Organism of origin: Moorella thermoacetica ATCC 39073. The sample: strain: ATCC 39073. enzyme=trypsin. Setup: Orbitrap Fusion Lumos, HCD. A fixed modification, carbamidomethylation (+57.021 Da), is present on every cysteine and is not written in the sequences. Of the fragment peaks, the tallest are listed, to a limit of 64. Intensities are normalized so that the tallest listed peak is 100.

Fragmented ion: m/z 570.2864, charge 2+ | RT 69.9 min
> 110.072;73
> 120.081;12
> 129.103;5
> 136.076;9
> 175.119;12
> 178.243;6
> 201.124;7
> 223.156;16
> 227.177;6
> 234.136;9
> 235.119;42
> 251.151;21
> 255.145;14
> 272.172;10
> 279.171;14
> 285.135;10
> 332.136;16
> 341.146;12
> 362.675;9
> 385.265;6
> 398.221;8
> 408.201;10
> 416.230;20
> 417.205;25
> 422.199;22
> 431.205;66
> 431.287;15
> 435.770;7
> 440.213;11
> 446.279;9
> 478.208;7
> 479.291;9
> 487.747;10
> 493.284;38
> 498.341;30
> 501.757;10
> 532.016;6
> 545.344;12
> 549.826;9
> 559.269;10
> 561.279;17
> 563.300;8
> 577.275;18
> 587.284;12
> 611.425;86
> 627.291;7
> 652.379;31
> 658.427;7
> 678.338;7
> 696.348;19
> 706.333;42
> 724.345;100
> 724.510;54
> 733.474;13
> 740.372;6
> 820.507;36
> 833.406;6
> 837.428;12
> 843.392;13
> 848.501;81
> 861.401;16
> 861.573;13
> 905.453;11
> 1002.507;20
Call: HPDQVFHLF
Probability correct: 99%
PTMs: none
Calculated monoisotopic mass: 1138.5560 Da
Error: +2.0 ppm
Share of listed intensity explained: 52%
Observed mass: 1138.558 Da
Residues whose order the peaks leave open: D3-Q4
Fragment ions: y2+ = 279.17 | y3+ = 416.23 | y4+ = 563.30 | y7+ = 905.45 | y8+ = 1002.51 | y8++ = 501.76 | b2+ = 235.12 | b4+ = 478.21 | b5+ = 577.28 | b6+ = 724.35 | b6++ = 362.68 | b7+ = 861.40 | b7++ = 431.21 | b8++ = 487.75 | y3-H2O+ = 398.22 | b3-H2O+ = 332.14 | b5-H2O+ = 559.27 | b6-H2O+ = 706.33 | b7-H2O+ = 843.39 | b7-H2O++ = 422.20 | a6+ = 696.35 | a7+ = 833.41 | precursor-H2O++ = 561.28 | internal HL-CO = 223.16 | internal HL = 251.15 | internal FH = 285.14 | internal PDQ = 341.15 | internal PDQV = 440.21 | internal PDQVF = 587.28 | immonium H = 110.07 | immonium F = 120.08